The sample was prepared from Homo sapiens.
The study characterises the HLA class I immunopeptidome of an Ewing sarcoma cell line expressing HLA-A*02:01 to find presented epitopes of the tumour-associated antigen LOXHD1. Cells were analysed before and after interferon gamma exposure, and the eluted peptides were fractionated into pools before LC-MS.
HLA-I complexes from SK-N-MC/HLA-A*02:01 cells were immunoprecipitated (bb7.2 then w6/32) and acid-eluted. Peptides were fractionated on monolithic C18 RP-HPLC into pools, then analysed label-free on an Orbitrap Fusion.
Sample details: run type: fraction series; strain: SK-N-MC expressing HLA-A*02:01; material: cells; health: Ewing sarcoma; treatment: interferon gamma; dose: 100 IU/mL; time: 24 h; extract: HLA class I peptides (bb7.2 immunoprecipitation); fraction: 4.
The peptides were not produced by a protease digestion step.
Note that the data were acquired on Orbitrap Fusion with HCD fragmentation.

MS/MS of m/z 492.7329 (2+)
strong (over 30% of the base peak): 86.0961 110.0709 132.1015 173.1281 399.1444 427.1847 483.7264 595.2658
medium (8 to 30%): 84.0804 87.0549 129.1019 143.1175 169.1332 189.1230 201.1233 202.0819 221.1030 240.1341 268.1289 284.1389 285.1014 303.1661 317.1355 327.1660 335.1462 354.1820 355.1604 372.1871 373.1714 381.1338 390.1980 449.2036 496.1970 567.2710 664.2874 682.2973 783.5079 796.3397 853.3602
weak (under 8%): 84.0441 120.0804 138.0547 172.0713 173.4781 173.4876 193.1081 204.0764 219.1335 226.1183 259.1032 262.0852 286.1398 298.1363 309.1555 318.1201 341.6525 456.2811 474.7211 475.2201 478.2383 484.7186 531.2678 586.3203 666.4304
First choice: HM[+15.9949]NPVSNGL
How sure: very strong
Next best: n/a
Calculated mass: 983.4495 Da; Mass error: +1.8 ppm; Share of listed intensity explained: 67%; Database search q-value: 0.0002; Protein: Paired box protein Pax-7 (PAX7, P23759); Protein positions: 374-382; Measured neutral mass: 983.451 Da
Interpreted peaks: 86.0961: imm. L/I, 87.0549: imm. N, 110.0709: imm. H, 132.1015: y1, 172.0713: internal-NG, 189.1230: y2, 202.0819: internal-SN, 221.1030: b2-CH4SO, 259.1032: internal-SNG, 262.0852: internal-M[+15.9949]N, 285.1014: b2, 286.1398: y3-NH3, 298.1363: b5++, 303.1661: y3, 335.1462: b3-CH4SO, 341.6525: b6++, 372.1871: y4-H2O, 373.1714: y4-NH3, 381.1338: b3-H2O, 390.1980: y4, 399.1444: b3, 427.1847: b8++, 483.7264: p-H2O++, 496.1970: b4, 531.2678: b5-CH4SO, 567.2710: a5, 586.3203: y6, 595.2658: b5, 664.2874: b6-H2O, 682.2973: b6, 796.3397: b7, 853.3602: b8